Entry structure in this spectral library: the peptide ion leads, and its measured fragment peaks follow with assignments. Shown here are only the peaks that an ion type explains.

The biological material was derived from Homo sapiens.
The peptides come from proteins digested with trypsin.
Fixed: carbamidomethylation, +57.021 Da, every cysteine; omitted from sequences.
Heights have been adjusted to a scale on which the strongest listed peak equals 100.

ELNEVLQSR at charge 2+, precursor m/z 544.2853
• 262.148 | 4 = y(2)
• 339.159 | 4 = b(3)-H2O
• 390.205 | 5 = y(3)
• 485.280 | 4 = y(4)-H2O
• 503.290 | 7 = y(4)
• 535.283 | 100 = prec-H2O(2+)
• 602.355 | 4 = y(5)
• 731.394 | 6 = y(6)
• 845.441 | 8 = y(7)
Confidence: near certain

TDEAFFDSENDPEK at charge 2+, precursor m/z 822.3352
• 346.117 | 35 = b(3)
• 373.202 | 18 = y(3)
• 399.144 | 11 = b(4)-H2O
• 417.158 | 34 = b(4)
• 488.232 | 8 = y(4)
• 536.230 | 18 = a(5)
• 546.214 | 16 = b(5)-H2O
• 564.225 | 45 = b(5)
• 602.273 | 17 = y(5)
• 705.293 | 11 = y(12)-H2O(2+)
• 813.330 | 100 = prec-H2O(2+)
• 818.344 | 12 = y(7)
• 933.370 | 56 = y(8)
• 1080.435 | 57 = y(9)
• 1227.519 | 42 = y(10)
• 1298.544 | 26 = y(11)
Confidence: near certain

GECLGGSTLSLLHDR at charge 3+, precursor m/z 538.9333
• 270.645 | 13 = y(4)(2+)
• 319.101 | 18 = a(3)
• 347.095 | 33 = b(3)
• 370.704 | 23 = y(6)(2+)
• 427.201 | 64 = y(3)
• 427.244 | 19 = y(7)(2+)
• 522.288 | 17 = y(4)-H2O
• 549.803 | 30 = y(10)(2+)
• 569.296 | 14 = y(11)-H2O(2+)
• 578.298 | 31 = y(11)(2+)
• 634.841 | 15 = y(12)(2+)
• 653.375 | 37 = y(5)
• 740.397 | 100 = y(6)
• 853.488 | 42 = y(7)
• 1155.602 | 21 = y(11)
Confidence: near certain